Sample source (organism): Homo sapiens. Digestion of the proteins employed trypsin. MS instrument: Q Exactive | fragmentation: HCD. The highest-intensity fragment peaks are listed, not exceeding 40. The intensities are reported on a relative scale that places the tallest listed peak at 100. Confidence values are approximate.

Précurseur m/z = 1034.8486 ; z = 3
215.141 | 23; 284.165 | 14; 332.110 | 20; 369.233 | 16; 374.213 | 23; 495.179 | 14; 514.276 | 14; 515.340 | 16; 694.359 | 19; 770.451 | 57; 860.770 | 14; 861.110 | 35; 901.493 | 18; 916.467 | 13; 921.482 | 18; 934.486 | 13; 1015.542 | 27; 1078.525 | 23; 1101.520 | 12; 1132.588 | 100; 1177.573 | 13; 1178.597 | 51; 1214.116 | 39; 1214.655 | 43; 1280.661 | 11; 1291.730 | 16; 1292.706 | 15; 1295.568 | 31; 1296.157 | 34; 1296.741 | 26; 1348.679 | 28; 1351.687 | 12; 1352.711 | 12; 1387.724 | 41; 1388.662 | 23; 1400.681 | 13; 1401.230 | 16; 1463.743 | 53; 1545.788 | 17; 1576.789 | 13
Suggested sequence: EITSDTMEQSIHETIPLVSQNIMC(cam)PTK
Assignment confidence: low, 60%
Precursor neutral mass: 3101.524 Da
Fragment matches: y10 (1177.573) | y12 (1387.724) | y12^2 (694.359) | y16^2 (934.486) | a2 (215.141)